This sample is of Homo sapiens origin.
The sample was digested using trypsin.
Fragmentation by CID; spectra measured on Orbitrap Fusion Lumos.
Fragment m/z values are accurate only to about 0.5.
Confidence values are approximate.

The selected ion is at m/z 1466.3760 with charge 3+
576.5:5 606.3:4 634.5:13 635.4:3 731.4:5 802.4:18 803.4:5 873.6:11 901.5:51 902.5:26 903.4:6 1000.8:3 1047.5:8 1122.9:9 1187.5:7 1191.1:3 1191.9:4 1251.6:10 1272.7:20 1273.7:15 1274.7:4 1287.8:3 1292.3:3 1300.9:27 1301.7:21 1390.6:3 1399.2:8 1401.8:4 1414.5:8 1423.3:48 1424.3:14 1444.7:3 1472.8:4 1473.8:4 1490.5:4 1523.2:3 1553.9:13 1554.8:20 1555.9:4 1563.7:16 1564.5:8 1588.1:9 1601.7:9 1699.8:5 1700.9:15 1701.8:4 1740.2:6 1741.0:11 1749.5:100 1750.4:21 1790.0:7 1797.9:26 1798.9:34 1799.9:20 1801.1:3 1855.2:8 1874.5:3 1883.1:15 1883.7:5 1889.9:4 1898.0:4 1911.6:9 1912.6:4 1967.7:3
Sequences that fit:
- [TMT6plex]-STSEPAVPPEEAEPHTEPEEQVPVEAEPQNIEDEAK[TMT6plex] | 90%
Mods: a TMT 6/10/11-plex tag on the N-terminus and a TMT 6/10/11-plex tag on K36
Theoretical neutral mass: 4396.1124 Da
Mass error: -1.4 ppm
Matched intensity: 42%
Cleavages seen: 14 of 35
From protein: Aspartyl/asparaginyl beta-hydroxylase (ASPH, Q12797)
Residues: 113-148
Neutral mass: 4396.106 Da
Identified fragments:
576.5 5 y3+
606.3 4 a4+
634.5 13 b4+
635.4 3 b4+ 13C
731.4 5 b5+
802.4 18 b6+
803.4 5 b6+ 13C
873.6 11 a7+
901.5 51 b7+
902.5 26 b7+ 13C
903.4 6 n/a
1000.8 3 n/a
1047.5 8 y7+
1122.9 9 b19++
1187.5 7 n/a
1191.1 3 n/a
1191.9 4 n/a
1251.6 10 n/a
1272.7 20 y9+
1273.7 15 y9+ 13C
1274.7 4 n/a
1287.8 3 n/a
1292.3 3 n/a
1300.9 27 b22++
1301.7 21 n/a
1390.6 3 n/a
1399.2 8 n/a
1401.8 4 y10+
1414.5 8 n/a
1423.3 48 n/a
1424.3 14 n/a
1444.7 3 n/a
1472.8 4 y11+
1473.8 4 y11+ 13C
1490.5 4 n/a
1523.2 3 n/a
1553.9 13 b13+
1554.8 20 n/a
1555.9 4 n/a
1563.7 16 b27++
1564.5 8 n/a
1588.1 9 n/a
1601.7 9 y12+
1699.8 5 n/a
1700.9 15 y13+
1701.8 4 y13+ 13C
1740.2 6 n/a
1741.0 11 n/a
1749.5 100 n/a
1750.4 21 n/a
1790.0 7 n/a
1797.9 26 y14+
1798.9 34 n/a
1799.9 20 n/a
1801.1 3 n/a
1855.2 8 n/a
1874.5 3 n/a
1883.1 15 n/a
1883.7 5 n/a
1889.9 4 n/a
1898.0 4 n/a
1911.6 9 b33++
1912.6 4 n/a
1967.7 3 n/a